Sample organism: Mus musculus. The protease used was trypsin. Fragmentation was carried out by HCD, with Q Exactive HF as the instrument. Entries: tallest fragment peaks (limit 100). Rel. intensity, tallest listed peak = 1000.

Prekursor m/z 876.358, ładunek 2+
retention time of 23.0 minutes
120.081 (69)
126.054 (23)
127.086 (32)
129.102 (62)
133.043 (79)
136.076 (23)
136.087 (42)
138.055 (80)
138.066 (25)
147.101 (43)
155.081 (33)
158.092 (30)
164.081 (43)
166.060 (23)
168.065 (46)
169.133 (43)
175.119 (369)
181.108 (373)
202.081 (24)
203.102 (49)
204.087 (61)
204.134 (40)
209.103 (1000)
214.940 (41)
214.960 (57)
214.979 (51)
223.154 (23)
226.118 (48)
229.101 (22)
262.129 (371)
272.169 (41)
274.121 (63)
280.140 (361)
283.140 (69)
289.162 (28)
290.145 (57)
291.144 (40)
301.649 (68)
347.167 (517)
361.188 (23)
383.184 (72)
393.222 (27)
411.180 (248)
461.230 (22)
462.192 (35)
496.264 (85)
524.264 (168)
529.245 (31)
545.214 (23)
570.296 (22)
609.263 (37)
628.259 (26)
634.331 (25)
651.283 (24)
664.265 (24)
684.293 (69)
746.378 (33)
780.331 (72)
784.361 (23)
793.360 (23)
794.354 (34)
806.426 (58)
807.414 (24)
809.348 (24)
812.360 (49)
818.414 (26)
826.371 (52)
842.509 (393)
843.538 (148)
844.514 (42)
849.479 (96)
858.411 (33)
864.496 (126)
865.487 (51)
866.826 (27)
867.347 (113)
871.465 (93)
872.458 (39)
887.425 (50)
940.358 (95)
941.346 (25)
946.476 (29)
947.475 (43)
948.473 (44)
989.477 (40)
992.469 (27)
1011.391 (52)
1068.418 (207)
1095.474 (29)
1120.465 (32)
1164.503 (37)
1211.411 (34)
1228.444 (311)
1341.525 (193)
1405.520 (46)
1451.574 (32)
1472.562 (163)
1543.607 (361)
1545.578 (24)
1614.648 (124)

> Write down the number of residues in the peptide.
The peptide has 16 residues.

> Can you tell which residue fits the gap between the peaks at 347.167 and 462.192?
Measured gap 115.025 versus residue mass 115.027: a match to aspartate (D).

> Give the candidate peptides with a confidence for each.
HAAMLC[Carbamidomethyl]GAC[Carbamidomethyl]GNFDGDR, 99%

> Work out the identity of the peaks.
y1 at 175.119, y2 at 290.145, y3 at 347.167, y4 at 462.192, y5 at 609.263, y7 at 780.331, y8 at 940.358, y9 at 1011.391, y10 at 1068.418, y11 at 1228.444, y12 at 1341.525, y13 at 1472.562, y14 at 1543.607, y15 at 1614.648, b2 at 209.103, b3 at 280.140, b4 at 411.180, b5 at 524.264, b6 at 684.293, b8 at 812.360, y1-NH3 at 158.092, y11-NH3 at 1211.411, b3-H2O at 262.129, a2 at 181.108, a4 at 383.184, a8 at 784.361, parent-H2O++ at 867.347, internal LC[Carbamidomethyl] at 274.121, imm. F at 120.081, imm. C(cam) at 133.043

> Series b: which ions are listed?
b2, b3, b4, b5, b6 and b8.